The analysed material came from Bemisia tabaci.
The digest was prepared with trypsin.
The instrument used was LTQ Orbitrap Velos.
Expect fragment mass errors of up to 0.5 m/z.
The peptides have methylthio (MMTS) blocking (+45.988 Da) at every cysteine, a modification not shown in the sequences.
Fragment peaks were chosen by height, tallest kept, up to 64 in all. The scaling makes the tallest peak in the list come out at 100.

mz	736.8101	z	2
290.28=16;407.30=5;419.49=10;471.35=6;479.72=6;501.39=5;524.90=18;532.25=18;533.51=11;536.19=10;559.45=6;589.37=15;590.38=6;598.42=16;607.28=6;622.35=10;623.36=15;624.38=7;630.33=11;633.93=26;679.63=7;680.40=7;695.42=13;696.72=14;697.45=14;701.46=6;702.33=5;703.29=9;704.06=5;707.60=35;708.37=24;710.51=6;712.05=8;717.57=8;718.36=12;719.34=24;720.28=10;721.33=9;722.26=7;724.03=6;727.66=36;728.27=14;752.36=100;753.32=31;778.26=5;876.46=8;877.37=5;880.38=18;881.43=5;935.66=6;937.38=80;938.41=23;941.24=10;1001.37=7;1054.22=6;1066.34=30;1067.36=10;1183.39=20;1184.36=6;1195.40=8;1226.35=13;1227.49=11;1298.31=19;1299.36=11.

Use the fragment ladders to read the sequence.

Precursor (2+) at m/z 736.8101: neutral mass 1471.606 Da.

y series | from C-terminus | start H2O + H+ (19.018):
y2 290.28: +271.26 = a gap that fits D + R (order open)
y4 532.25: +241.97 = a gap that fits E + L/I, or K/Q + N (order open)
y5 695.42: +163.17 = Y
y6 752.36: +56.94 = G
y7 880.38: +128.02 = K/Q
y8 937.38: +57.00 = G
y9 1066.34: +128.96 = E
y10 1195.40: +129.06 = E
End of the y ladder to MH+: 277.21 = a gap that fits C(+45.99) + K/Q, or N + Y (order open)

b ladder as read from the N-terminus, with a proton (1.007) as the base:
b ion 536.19: +535.18 = a gap, not read here
b ion 778.26: +242.07 = a gap that fits E + L/I, or K/Q + N (order open)
b ion 941.24: +162.98 = Y
b ion 1054.22: +112.98 = L/I
b ion 1183.39: +129.17 = E
b ion 1298.31: +114.92 = D
Subtract the last b ion from the whole peptide (MH+, less water): 156.29 = R

Sequence with mass gaps: <277.21>EEG(K/Q)GYLEDR. Mass does not tell L from I, so L stands for either.

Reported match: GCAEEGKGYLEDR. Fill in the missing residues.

Gap 277.21 -> GC(mmts)A (277.055)
Calculated mass 1471.607 Da; observed 1471.606 Da.

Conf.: 99%
Annotation:
y(2) 290.28
y(9)-H2O++ 524.90
y(4) 532.25
b(5) 536.19
y(10)-H2O++ 589.37
y(10)++ 598.42
y(11)++ 633.93
y(5) 695.42
b(7)-H2O 703.29
parent-H2O++ 727.66
y(6) 752.36
y(6) isotope 753.32
b(8) 778.26
y(7) 880.38
y(7) isotope 881.43
y(8) 937.38
y(8) isotope 938.41
b(9) 941.24
b(10) 1054.22
y(9) 1066.34
y(9) isotope 1067.36
b(11) 1183.39
b(11) isotope 1184.36
y(10) 1195.40
b(12) 1298.31
b(12) isotope 1299.36